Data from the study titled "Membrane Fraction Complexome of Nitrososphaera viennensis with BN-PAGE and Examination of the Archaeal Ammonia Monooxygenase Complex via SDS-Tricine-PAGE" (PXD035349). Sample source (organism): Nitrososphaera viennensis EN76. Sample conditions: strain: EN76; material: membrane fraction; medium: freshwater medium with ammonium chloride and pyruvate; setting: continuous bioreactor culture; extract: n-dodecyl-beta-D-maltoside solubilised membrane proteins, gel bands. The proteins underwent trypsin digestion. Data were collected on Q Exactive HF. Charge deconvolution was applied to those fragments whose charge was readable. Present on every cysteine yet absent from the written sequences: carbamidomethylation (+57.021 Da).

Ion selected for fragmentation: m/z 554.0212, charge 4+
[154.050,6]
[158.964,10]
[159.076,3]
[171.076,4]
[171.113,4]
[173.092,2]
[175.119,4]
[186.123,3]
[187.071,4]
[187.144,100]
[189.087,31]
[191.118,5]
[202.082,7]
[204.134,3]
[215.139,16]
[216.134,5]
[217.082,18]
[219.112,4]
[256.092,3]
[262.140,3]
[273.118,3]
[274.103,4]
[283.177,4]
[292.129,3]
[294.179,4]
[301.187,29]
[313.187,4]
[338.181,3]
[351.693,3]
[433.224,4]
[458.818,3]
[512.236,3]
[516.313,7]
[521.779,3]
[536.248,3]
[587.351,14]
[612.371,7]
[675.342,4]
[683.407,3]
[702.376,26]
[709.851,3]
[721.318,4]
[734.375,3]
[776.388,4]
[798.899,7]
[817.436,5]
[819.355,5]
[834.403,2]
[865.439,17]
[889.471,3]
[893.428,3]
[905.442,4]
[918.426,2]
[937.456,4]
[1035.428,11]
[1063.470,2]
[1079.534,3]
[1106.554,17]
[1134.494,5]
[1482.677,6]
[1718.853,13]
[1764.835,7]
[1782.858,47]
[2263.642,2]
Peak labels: 159.076 -> int AS, 186.123 -> y2-H2O, 187.071 -> int EG, 187.144 -> a2, 189.087 -> int SE-CO, 204.134 -> y2, 215.139 -> b2, 216.134 -> int SK, 217.082 -> int SE, 256.092 -> int SEG-H2O, 274.103 -> int SEG, 283.177 -> y3-H2O, 294.179 -> y6(2+), 301.187 -> y3, 313.187 -> int SKP, 351.693 -> y7(2+), 433.224 -> y8(2+), 516.313 -> y5, 587.351 -> y6, 702.376 -> y7, 734.375 -> y13(2+), 798.899 -> y14(2+), 865.439 -> y8, 1079.534 -> y10, 1718.853 -> y16-CH4SO, 1764.835 -> y16-H2O, 1782.858 -> y16
Leading candidate: TISEGEEM[Oxidation]LKDVYDASKPGK
ID confidence: high, 99%
Next best: none close
Elemental formula: C94H153N23O36S; Calculated mass: 2212.0569 Da; Error: -0.6 ppm; Bonds covered: 11 of 19; Protein: DNA primase DnaG (dnaG, A0A060HGP2); Residues: 114-133; Species: Nitrososphaera viennensis